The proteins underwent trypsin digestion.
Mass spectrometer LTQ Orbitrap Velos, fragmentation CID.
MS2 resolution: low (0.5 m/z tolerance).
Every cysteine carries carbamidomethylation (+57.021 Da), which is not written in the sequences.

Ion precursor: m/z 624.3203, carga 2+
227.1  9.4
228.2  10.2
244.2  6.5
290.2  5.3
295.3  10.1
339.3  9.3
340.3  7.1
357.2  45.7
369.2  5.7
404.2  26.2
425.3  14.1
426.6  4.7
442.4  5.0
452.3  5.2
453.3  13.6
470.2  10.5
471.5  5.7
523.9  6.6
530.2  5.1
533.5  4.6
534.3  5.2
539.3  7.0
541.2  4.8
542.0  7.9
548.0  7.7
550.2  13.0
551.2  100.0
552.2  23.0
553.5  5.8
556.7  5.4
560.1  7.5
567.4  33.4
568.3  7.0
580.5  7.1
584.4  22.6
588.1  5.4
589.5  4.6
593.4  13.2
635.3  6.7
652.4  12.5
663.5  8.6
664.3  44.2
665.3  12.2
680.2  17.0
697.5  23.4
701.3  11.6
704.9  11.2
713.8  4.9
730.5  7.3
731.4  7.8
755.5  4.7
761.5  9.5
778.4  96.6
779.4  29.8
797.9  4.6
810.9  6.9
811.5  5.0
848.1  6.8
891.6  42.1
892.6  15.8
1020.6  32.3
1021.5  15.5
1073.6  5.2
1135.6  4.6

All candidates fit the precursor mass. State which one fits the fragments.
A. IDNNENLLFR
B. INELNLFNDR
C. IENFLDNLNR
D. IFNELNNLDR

Answer: B
b and y ion matches: 4 for A, 14 for B, 4 for C and 4 for D.

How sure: confident, 99%
Annotated peaks: 228.2 -> b2; 290.2 -> y2; 339.3 -> b3-H2O; 357.2 -> b3; 404.2 -> y3; 442.4 -> a4; 452.3 -> b4-H2O; 453.3 -> b4-NH3; 470.2 -> b4; 534.3 -> y4-NH3; 551.2 -> y4; 552.2 -> y4 isotope; 584.4 -> b5; 664.3 -> y5; 665.3 -> y5 isotope; 697.5 -> b6; 761.5 -> y6-NH3; 778.4 -> y6; 779.4 -> y6 isotope; 891.6 -> y7; 892.6 -> y7 isotope; 1020.6 -> y8; 1021.5 -> y8 isotope; 1073.6 -> b9